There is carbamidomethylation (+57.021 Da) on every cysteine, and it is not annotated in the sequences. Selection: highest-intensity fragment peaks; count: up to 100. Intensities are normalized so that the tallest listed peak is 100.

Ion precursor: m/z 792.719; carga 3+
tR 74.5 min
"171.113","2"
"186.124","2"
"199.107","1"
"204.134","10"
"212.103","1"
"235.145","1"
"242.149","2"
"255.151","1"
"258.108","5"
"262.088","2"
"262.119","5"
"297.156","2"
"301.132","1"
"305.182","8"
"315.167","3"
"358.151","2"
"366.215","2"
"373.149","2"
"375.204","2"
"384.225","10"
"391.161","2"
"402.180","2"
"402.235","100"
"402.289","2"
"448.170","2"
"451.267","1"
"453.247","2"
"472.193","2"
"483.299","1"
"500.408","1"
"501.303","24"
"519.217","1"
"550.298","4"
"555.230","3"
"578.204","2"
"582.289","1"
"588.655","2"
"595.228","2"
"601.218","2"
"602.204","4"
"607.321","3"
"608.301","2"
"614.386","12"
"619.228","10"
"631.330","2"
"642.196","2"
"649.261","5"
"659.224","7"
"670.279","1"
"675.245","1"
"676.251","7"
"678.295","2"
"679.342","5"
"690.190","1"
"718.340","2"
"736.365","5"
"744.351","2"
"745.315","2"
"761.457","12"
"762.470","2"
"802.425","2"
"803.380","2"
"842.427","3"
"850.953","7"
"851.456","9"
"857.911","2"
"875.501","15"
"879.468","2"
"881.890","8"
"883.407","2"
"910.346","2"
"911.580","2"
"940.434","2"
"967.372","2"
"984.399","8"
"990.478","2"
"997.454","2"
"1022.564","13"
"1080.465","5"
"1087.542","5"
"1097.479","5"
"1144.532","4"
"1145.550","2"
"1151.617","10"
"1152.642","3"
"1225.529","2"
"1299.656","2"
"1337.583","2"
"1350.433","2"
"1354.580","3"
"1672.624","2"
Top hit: GNWNM[Oxidation]GPPGGLQEFNFIVPTGK 0.99
Theoretical neutral mass: 2375.1369 Da | Explained intensity: 77% | Cleavages seen: 16 of 21 | Protein match: Far upstream element-binding protein 1 (FUBP1, Q96AE4) | Position in protein: 366-387 | Neutral mass: 2375.135 Da
Peak assignments: 171.11 internal GL, 186.12 y2-H2O, 199.11 internal PT, 204.13 y2, 212.10 internal PGG, 242.15 y5-H2O(2+), 258.11 internal QE, 262.09 internal NM[Oxidation], 262.12 internal FN, 301.13 internal NW, 305.18 y3, 358.15 b3, 373.15 internal EFN-H2O, 375.20 internal NFI, 384.23 y4-H2O, 391.16 internal EFN, 402.24 y4, 453.25 internal PGGLQ, 472.19 b4, 483.30 y5-H2O, 501.30 y5, 519.22 internal QEFN, 550.30 internal PPGGLQ, 555.23 b5-CH4SO, 582.29 internal PGGLQE, 601.22 b5-H2O, 602.20 b5-NH3, 614.39 y6, 619.23 b5, 631.33 y11-H2O(2+), 659.22 b6-NH3, 676.25 b6, 761.46 y7, 802.43 y15(2+), 850.95 y16(2+), 851.46 y16(2+) 13C, 875.50 y8, 879.47 y17(2+), 910.35 b9-NH3, 967.37 b10-NH3, 984.40 b10, 1022.56 y9, 1080.47 b11-NH3, 1097.48 b11, 1151.62 y10, 1225.53 b12, 1354.58 b13

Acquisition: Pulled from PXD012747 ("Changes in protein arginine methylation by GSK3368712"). The sample originates from Homo sapiens. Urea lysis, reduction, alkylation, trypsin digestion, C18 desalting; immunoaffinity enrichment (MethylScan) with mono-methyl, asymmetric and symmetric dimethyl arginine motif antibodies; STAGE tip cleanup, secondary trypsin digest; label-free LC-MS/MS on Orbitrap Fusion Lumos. Enzyme: trypsin. The method of fragmentation was HCD.